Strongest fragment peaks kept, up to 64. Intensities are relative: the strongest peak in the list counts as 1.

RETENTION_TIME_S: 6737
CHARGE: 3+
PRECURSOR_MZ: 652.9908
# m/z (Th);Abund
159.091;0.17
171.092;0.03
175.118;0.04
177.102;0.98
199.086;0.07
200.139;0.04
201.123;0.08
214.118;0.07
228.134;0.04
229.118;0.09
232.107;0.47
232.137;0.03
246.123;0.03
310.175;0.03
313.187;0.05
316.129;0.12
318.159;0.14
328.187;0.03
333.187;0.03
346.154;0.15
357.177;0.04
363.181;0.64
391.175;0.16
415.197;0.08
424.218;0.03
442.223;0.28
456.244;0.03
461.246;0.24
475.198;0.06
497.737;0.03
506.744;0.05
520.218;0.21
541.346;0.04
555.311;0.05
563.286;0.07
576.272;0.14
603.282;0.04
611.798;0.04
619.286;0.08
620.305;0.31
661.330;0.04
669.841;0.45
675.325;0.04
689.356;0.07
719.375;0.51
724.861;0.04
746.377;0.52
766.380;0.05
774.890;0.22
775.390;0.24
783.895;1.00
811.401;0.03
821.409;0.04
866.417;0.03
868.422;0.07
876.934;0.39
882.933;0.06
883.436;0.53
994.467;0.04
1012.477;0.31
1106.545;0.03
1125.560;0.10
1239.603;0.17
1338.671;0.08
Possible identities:
1) (+57.02)-FWEVVNLEHGIDQTGR 80%
2) none of these 20%
Peaks accounted for: immonium W (159.091), y1 (175.118), a1 (177.102), internal NL-CO (200.139), internal EV-CO (201.123), internal VN (214.118), internal NL (228.134), internal EV (229.118), y2 (232.137), internal EVV-H2O (310.175), internal VVN (313.187), internal WE (316.129), internal EVV (328.187), y3 (333.187), internal NLE (357.177), a2 (363.181), b2 (391.175), internal WEV (415.197), y8 2+ (442.223), internal VNLE (456.244), y4 (461.246), y9-H2O 2+ (497.737), y9 2+ (506.744), b3 (520.218), y10 2+ (563.286), y5 (576.272), y11-NH3 2+ (611.798), b4 (619.286), y11 2+ (620.305), y12-NH3 2+ (661.330), y12 2+ (669.841), y6 (689.356), y13 2+ (719.375), y7 (746.377), y14-H2O 2+ (774.890), y14-H2O 2+ 13C (775.390), y14 2+ (783.895), y8-NH3 (866.417), y15-NH3 2+ (868.422), y15 2+ (876.934), y8 (883.436), y9-H2O (994.467), y9 (1012.477), y10 (1125.560), y11 (1239.603), y12 (1338.671)

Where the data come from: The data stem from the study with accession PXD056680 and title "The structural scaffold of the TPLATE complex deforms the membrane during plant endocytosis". Taxon: Arabidopsis thaliana. Purified TPLATE complex crosslinked with DSSO in solution, reduced, alkylated, Trypsin/LysC digested; nanoLC on 50 cm μPAC C18 column, Orbitrap Fusion Lumos data-dependent acquisition with stepped HCD. Protease for the digest: trypsin.